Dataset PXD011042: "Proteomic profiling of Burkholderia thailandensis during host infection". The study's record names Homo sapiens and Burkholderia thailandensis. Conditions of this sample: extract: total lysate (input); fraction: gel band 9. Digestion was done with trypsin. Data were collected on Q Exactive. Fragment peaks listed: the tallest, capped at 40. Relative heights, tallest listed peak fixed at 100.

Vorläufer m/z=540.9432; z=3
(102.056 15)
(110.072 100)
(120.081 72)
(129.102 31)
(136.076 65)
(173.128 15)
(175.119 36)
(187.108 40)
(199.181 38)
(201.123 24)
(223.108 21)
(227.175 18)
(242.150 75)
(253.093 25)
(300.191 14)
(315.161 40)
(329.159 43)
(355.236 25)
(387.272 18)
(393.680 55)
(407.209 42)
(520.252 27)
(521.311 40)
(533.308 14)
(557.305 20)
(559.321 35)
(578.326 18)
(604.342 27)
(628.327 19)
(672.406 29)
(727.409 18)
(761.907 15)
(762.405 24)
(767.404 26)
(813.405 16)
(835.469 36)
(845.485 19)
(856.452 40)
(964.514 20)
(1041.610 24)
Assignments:
- y1, 175.119
- y3, 387.272
- y5, 559.321
- y6, 672.406
- y7, 835.469
- y8, 964.514
- y11^2, 628.327
- b2, 253.093
- b5, 520.252
- b6^2, 329.159
- b7^2, 393.680
- immonium E, 102.056
- immonium H, 110.072
- immonium Y, 136.076
Top candidate: HDLPGHEYLGDVIR
Match confidence: firm, 99%
Modified residues: none; Molecular formula: C72H109N21O22; Mass error: +1.3 ppm; Share of listed intensity explained: 41%; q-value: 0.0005; Protein match: ferredoxin--NADP(+) reductase (C7S16_3351, A0AAW9D285); Organism: Burkholderia thailandensis; Order taken from the database: H1-D2, P4-G5, G10-D11, V12-I13